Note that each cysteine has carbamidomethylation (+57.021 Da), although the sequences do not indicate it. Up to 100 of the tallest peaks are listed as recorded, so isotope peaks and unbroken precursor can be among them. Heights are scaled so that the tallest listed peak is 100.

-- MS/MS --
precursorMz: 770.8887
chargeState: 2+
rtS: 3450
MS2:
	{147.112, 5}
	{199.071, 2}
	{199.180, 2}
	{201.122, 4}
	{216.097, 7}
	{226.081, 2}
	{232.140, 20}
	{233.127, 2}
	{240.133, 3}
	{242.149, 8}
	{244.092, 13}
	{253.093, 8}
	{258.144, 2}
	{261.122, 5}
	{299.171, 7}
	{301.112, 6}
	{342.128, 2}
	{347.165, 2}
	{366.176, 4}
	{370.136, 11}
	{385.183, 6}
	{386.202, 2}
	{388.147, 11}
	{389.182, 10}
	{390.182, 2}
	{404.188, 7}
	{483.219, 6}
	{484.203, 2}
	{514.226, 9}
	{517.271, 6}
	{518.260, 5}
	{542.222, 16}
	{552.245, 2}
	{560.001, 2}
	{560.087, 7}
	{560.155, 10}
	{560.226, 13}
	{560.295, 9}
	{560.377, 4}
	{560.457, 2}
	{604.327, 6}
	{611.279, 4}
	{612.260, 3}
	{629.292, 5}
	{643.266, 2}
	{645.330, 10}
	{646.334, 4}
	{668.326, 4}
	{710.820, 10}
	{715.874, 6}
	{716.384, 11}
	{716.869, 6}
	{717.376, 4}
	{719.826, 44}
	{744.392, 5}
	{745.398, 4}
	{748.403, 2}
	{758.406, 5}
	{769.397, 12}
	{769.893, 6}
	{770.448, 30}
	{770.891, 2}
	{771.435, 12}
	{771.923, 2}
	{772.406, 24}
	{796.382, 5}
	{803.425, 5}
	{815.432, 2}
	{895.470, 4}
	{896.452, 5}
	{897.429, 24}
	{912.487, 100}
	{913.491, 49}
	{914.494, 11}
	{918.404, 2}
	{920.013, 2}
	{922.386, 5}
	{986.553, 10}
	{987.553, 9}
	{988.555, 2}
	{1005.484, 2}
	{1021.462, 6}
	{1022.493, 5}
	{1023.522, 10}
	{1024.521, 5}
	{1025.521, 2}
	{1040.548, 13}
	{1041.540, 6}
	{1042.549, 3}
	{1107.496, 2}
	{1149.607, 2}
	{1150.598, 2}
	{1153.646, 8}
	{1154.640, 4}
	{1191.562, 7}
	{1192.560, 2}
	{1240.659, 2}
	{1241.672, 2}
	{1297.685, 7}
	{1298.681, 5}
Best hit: NEGSLQPAVQIGN[Deamidated]GR
Probability correct: 0.99
Modifications: deamidation on N13; Molecular formula: C63H105N21O24; Monoisotopic mass: 1539.7641 Da; Precursor mass error: -0.8 ppm; Organism: Homo sapiens; Neutral mass: 1539.763 Da; Order taken from the database: N1-E2, G14-R15
Annotation: [(201.122, "int SL"), (216.097, "a2"), (226.081, "b2-H2O"), (232.140, "y2"), (240.133, "int GSL-H2O"), (242.149, "int LQ"), (244.092, "b2"), (258.144, "int GSL"), (299.171, "int AVQ"), (301.112, "b3"), (347.165, "y3"), (370.136, "b4-H2O"), (386.202, "int GSLQ"), (388.147, "b4"), (404.188, "y4"), (483.219, "b5-H2O"), (484.203, "b5-NH3"), (517.271, "y5"), (611.279, "b6-H2O"), (612.260, "b6-NH3"), (629.292, "b6"), (645.330, "y6"), (646.334, "y6 isotope"), (744.392, "y7"), (745.398, "y7 isotope"), (770.891, "parent 2+"), (815.432, "y8"), (895.470, "y9-NH3"), (896.452, "b9"), (912.487, "y9"), (913.491, "y9 isotope"), (914.494, "y9 2nd isotope"), (1023.522, "y10-NH3"), (1024.521, "y10-NH3 isotope"), (1025.521, "y10-NH3 2nd isotope"), (1040.548, "y10"), (1240.659, "y12"), (1241.672, "y12 isotope"), (1297.685, "y13"), (1298.681, "y13 isotope")]

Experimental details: Sample species: Homo sapiens. Protease for the digest: trypsin. Acquired with HCD fragmentation.